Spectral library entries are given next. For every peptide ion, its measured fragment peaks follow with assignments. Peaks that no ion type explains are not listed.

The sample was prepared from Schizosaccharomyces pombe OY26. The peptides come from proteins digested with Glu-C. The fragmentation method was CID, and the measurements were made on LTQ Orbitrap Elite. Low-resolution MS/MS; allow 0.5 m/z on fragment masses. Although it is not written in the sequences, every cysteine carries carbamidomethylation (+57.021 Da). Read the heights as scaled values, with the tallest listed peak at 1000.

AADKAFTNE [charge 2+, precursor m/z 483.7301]
148.15	145 y1
244.12	99 y2-H2O
262.11	289 y2
363.20	438 y3
386.19	214 b4
403.88	77 y7-H2O++
439.32	155 b5-H2O
448.25	228 y8++
457.28	573 b5
510.22	312 y4
564.29	88 y5-NH3
581.34	130 y5
604.36	1000 b6
605.39	160 b6 13C
687.36	148 b7-H2O
705.41	737 b7
706.32	102 b7 13C
709.42	101 y6
801.41	71 b8-H2O
802.47	249 b8-NH3
807.42	457 y7-NH3
808.36	72 y7-NH3 13C
819.45	482 b8
824.40	689 y7
825.40	120 y7 13C
Estimated confidence: very high

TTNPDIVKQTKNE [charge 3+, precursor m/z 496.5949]
175.01	32 a2
203.20	62 b2
424.03	24 y7++
463.03	35 y12+++
538.03	24 y9++
586.52	461 y10++
619.27	23 y5
643.57	1000 y11++
671.15	37 b12++
693.87	59 y12++
Estimated confidence: very high

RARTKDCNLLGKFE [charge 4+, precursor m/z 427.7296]
295.10	89 y2
364.90	184 b6++
372.86	271 b9+++
480.19	1000 y4
481.21	281 y4 13C
501.87	387 b8++
558.47	730 b9++
593.30	662 y5
594.28	209 y5 13C
706.40	42 y6
Estimated confidence: very high

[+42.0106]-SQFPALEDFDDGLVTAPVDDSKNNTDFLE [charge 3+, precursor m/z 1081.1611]
405.37	71 b3
686.45	130 b6
747.42	252 y13++
783.13	66 y14++
815.37	77 b7
833.23	173 y15++
882.93	155 y16++
1083.25	46 y20++
1156.50	57 y21++
1205.22	95 y22-H2O++
1214.27	302 y22++
1278.66	172 y23++
1297.45	76 y11
1298.61	56 y11 13C
1346.66	80 b12-H2O
1410.24	196 y26-H2O++
1417.95	65 b26++
1419.44	1000 y26++
1477.61	132 b13
1492.97	212 y27++
1493.75	237 y13
1494.81	92 y13 13C
1548.08	202 b28++ or y28-H2O++
1576.73	183 b14
1577.87	56 b14 13C
1677.70	94 b15
1730.85	139 b16-H2O
1748.81	49 b16
Estimated confidence: very high

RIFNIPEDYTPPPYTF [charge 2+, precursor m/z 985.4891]
527.17	34 y4
531.23	59 b4
606.29	25 y5-H2O
616.32	123 a5
624.18	222 y5
625.23	68 y5 13C
644.34	202 b5
645.39	49 b5 13C
703.24	41 y6-H2O
721.31	1000 y6
722.27	345 y6 13C
822.42	72 y7
823.45	20 y7 13C
852.30	38 b7-H2O
870.39	23 b7
902.87	40 b15++
1148.42	90 b9
1149.43	40 b9 13C
1231.54	103 b10-H2O
1249.52	855 b10
1250.53	624 b10 13C
1308.54	30 y11-H2O
1309.54	14 y11-H2O 13C
1326.47	150 y11
1327.50	118 y11 13C
1346.60	21 b11
1347.70	14 b11 13C
Estimated confidence: very high